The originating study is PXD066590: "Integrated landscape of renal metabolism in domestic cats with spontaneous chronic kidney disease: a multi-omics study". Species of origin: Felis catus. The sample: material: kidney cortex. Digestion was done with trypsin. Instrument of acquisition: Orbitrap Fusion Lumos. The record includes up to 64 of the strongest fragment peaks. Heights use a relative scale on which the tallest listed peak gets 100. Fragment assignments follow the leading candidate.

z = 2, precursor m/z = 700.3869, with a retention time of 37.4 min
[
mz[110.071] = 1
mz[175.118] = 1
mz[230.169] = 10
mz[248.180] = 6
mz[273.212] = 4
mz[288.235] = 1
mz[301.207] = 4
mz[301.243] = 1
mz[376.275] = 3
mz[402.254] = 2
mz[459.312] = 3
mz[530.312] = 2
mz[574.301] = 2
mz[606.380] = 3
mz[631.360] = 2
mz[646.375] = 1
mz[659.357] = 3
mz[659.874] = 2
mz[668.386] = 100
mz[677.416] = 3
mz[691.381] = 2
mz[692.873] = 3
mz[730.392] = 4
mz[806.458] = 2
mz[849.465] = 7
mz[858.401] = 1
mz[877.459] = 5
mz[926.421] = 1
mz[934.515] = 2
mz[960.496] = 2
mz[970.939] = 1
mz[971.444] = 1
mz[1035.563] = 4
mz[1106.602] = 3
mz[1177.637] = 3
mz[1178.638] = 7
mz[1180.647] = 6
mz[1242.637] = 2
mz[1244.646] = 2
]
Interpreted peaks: 376.28 = y1 +K[TMT6plex], 301.21 = b1 +[TMT6plex]-A, 402.25 = b2 +T, 530.31 = b3 +Q, 659.36 = b4 +E, 730.39 = b5 +A, 877.46 = b6 +F, 459.31 = y2-CH4SO, 606.38 = y3-CH4SO, 677.42 = y4-CH4SO, 806.46 = y5-CH4SO, 934.52 = y6-CH4SO, 1035.56 = y7-CH4SO, 960.50 = b7-CH4SO, 273.21 = a1, 631.36 = a4, 849.47 = a6, 668.39 = precursor-CH4SO^2, 691.38 = precursor-H2O^2, 230.17 = whole tag
Top hit: [TMT6plex]-ATQEAFM[Oxidation]K[TMT6plex], very likely, 90%
Formula: C56[13C]8H104N12[15N]2O18S
Theoretical neutral mass: 1398.7583 Da
Intensity explained: 78%
Bonds covered: 7 of 7
Source protein: Fructose-bisphosphate aldolase (ALDOB, A0ABI7WN22)
Organism: Felis catus
Precursor neutral mass: 1398.759 Da
Order taken from the database: none